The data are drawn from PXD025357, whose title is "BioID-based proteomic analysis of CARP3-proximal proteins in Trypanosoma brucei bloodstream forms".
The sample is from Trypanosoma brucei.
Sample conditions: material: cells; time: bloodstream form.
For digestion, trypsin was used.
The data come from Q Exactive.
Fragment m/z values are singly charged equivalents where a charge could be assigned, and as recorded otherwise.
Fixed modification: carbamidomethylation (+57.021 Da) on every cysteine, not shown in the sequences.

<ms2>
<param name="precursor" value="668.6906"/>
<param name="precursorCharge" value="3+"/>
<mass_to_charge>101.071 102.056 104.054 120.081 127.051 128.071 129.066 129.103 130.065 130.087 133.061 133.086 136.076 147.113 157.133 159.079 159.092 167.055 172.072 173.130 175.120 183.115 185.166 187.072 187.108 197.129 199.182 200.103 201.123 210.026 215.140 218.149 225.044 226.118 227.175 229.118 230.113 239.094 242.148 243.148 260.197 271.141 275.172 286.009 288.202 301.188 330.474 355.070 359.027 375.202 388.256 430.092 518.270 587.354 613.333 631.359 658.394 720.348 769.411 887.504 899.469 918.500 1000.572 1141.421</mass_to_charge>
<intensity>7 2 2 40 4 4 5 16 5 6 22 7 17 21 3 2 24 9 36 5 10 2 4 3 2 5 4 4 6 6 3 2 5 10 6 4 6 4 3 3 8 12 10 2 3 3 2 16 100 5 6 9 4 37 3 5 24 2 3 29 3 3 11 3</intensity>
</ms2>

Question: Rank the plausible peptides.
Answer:
#1 GNVEMVNFLITQAGAAIGAK (0.99)

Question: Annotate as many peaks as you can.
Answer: {"Imm-Q": 101.07, "Imm-E": 102.06, "Imm-M": 104.05, "Imm-F": 120.08, "y1-H2O": 129.10, "y1-NH3": 130.09, "y1": 147.11, "b2": 172.07, "int AGA": 200.10, "y2-NH3": 201.12, "y2": 218.15, "int AIG": 242.15, "a3": 243.15, "b3": 271.14, "y3": 275.17, "int NFL": 375.20, "y4": 388.26, "y7": 587.35, "y8": 658.39, "y10": 887.50, "y11": 1000.57}

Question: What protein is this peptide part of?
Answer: Uncharacterized protein (Tb03.27F10.540, Q57WX1), residues 147 to 166.

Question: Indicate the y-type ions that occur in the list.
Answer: y1, y2, y3, y4, y7, y8, y10 and y11.